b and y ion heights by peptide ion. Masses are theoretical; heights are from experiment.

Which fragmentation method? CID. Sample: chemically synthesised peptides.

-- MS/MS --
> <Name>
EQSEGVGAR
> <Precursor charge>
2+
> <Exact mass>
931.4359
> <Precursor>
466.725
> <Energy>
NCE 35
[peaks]
175.119, 8% "y1"
201.627, 3% "y4++"
246.156, 5% "y2"
258.108, 6% "b2"
303.178, 100% "y3"
338.175, 5% "y7++"
345.140, 6% "b3"
402.246, 12% "y4"
459.267, 40% "y5"
588.310, 10% "y6"
630.273, 3% "b6"
675.342, 23% "y7"
758.332, 2% "b8"
803.401, 3% "y8"

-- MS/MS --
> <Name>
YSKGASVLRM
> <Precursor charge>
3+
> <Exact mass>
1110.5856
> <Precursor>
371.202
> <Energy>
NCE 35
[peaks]
150.058, 3% "y1"
210.125, 9% "y3++"
251.103, 3% "b2"
254.132, 2% "b5++"
259.660, 12% "y4++"
297.648, 6% "b6++"
303.176, 5% "y5++"
306.159, 14% "y2"
338.694, 15% "y6++"
347.182, 9% "b7++"
379.198, 2% "b3"
419.243, 100% "y3"
431.252, 11% "y8++"
474.768, 67% "y9++"
481.775, 6% "b9++"
507.256, 9% "b5"
518.312, 15% "y4"
594.288, 16% "b6"
605.344, 2% "y5"
693.357, 6% "b7"
733.403, 2% "y7"

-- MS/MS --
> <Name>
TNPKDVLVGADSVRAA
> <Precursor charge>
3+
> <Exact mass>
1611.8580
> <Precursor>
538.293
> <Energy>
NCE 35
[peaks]
161.092, 2% "y2"
216.098, 13% "b2"
309.664, 3% "y6++"
317.193, 23% "y3"
345.182, 4% "y7++"
373.693, 40% "y8++"
384.716, 11% "b7++"
416.262, 39% "y4"
423.227, 29% "y9++"
434.250, 49% "b8++"
441.246, 2% "b4"
462.761, 36% "b9++"
479.769, 4% "y10++"
498.280, 100% "b10++"
503.294, 51% "y5"
529.304, 6% "y11++"
556.273, 49% "b5"
599.309, 59% "b12++"
618.321, 79% "y6"
648.843, 8% "b13++"
650.865, 2% "y13++"
655.341, 5% "b6"
689.358, 18% "y7"
699.391, 35% "y14++"
726.894, 79% "b14++"
746.379, 64% "y8"
756.412, 1% "y15++"
762.412, 42% "b15++"
768.425, 44% "b7"
845.448, 6% "y9"
867.493, 44% "b8"
924.515, 7% "b9"
995.552, 1% "b10"

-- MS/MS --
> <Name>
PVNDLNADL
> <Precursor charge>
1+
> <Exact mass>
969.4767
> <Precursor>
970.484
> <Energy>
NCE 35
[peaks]
311.171, 8% "b3"
426.198, 30% "b4"
432.209, 2% "y4"
539.282, 22% "b5"
545.293, 3% "y5"
653.325, 22% "b6"
660.320, 1% "y6"
724.362, 43% "b7"
774.363, 9% "y7"
839.389, 100% "b8"

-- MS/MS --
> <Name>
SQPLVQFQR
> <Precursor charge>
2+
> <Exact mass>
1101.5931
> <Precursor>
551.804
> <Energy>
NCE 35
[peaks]
216.098, 22% "b2"
303.178, 1% "y2"
426.235, 3% "b4"
444.259, 100% "y7++"
450.246, 4% "y3"
508.288, 1% "y8++"
525.303, 10% "b5"
578.305, 11% "y4"
653.362, 2% "b6"
677.373, 7% "y5"
790.457, 2% "y6"
800.430, 1% "b7"
887.510, 66% "y7"
928.489, 2% "b8"

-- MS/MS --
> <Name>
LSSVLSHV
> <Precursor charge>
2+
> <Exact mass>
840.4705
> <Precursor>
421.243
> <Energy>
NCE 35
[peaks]
201.123, 40% "b2"
255.145, 7% "y2"
288.155, 2% "b3"
321.184, 5% "y6++"
342.177, 26% "y3"
362.703, 14% "b7++"
364.701, 2% "y7++"
387.224, 10% "b4"
455.261, 60% "y4"
500.308, 9% "b5"
554.330, 14% "y5"
587.340, 2% "b6"
641.362, 100% "y6"
724.399, 9% "b7"
728.394, 16% "y7"

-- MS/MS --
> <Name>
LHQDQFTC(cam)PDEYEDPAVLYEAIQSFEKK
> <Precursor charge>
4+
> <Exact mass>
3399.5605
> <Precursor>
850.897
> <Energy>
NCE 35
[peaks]
435.709, 3% "b7++"
494.236, 2% "b4"
509.280, 1% "y13+++"
515.724, 5% "b8++"
564.251, 1% "b9++"
622.294, 8% "b5"
622.988, 3% "y16+++"
638.351, 1% "y5"
677.342, 9% "y17+++"
678.364, 6% "y11++"
686.285, 7% "b11++"
727.898, 2% "y12++"
758.699, 8% "y19+++"
763.417, 2% "y13++"
766.409, 2% "y6"
767.817, 9% "b12++"
769.363, 11% "b6"
791.049, 100% "y20+++"
811.943, 8% "y14++"
832.338, 13% "b13++"
869.457, 13% "y15++"
870.410, 12% "b7"
878.076, 3% "y22+++"
879.493, 1% "y7"
889.852, 3% "b14++"
927.098, 5% "y23+++"
933.978, 38% "y16++"
938.378, 2% "b15++"
950.531, 2% "y8"
969.785, 3% "y24+++"
973.897, 4% "b16++"
1015.509, 44% "y17++"
1023.431, 2% "b17++"
1030.441, 29% "b8"
1050.813, 3% "y26+++"
1079.573, 8% "y9"
1096.499, 2% "y27+++"
1127.494, 2% "b9"
1137.544, 8% "y19++"
1161.505, 2% "b19++"
1186.071, 84% "y20++"
1242.636, 2% "y10"
1266.086, 5% "y21++"
1316.610, 2% "y22++"
1371.563, 1% "b11"
1622.879, 1% "y14"